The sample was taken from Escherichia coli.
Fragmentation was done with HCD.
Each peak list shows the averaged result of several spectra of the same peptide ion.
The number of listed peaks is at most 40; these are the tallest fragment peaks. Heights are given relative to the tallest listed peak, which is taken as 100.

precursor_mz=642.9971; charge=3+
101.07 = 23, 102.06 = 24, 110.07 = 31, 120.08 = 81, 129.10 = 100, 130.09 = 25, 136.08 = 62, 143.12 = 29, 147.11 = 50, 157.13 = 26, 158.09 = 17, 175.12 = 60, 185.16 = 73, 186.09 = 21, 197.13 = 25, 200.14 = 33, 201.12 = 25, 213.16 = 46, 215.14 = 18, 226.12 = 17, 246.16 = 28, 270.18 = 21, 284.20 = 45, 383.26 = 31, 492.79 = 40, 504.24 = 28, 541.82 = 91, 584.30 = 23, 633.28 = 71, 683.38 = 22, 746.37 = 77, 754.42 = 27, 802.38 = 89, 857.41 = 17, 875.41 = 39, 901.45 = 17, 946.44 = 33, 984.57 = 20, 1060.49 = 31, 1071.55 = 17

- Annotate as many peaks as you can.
  y6 746.37
a2 185.16
y5 633.28
y1 175.12
b2 213.16
internal VAI 284.20
y7 875.41
y8 946.44
y9 1060.49
y2 246.16
y4 504.24
b8 754.42
imm E 102.06
b6 584.30
imm Q 101.07
b7 683.38
b3 270.18
y7-H2O 857.41
y1-NH3 158.09

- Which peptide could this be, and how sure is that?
  VLGGEQVAINAEIEEEAR
Probability: 99%

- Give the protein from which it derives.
  Ribosomal large subunit pseudouridine synthase D (rluD, P33643), residues 59 to 76.

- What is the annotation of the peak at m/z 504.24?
  It is y4 at m/z 504.24: the last 4 residues (EEAR), charge 1+.

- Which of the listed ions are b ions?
  b2, b3, b6, b7 and b8.

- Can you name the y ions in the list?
  y1, y2, y4, y5, y6, y7, y8 and y9.